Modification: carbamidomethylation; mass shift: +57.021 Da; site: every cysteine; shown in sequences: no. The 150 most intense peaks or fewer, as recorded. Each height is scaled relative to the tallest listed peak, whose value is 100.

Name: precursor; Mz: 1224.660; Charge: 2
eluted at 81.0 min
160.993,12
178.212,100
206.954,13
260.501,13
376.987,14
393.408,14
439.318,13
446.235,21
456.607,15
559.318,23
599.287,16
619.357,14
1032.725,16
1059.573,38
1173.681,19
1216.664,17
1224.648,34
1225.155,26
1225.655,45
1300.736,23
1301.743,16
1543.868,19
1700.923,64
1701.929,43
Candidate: GIFTSEIGTK(+114.04)QITQSALLAEAR (60%)
Observed mass: 2447.305 Da
Fragment annotation:
446.235: y(4)
559.318: y(5)
1059.573: y(10)
1700.923: y(15)
1224.648: parent^2
1225.155: parent^2 isotope
1225.655: parent^2 2nd isotope
1701.929: y(15) isotope

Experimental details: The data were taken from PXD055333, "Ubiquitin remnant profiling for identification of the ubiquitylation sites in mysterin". Species of origin: Homo sapiens. Experimental condition: strain: HEK293T; material: cells; genotype: mysterin RING finger and RZ finger mutant (H4014N/H4509A) overexpression; extract: K-ε-GG ubiquitin remnant peptide enrichment. The digestion used trypsin. Instrument used: Orbitrap Fusion Lumos. Fragmentation used: HCD.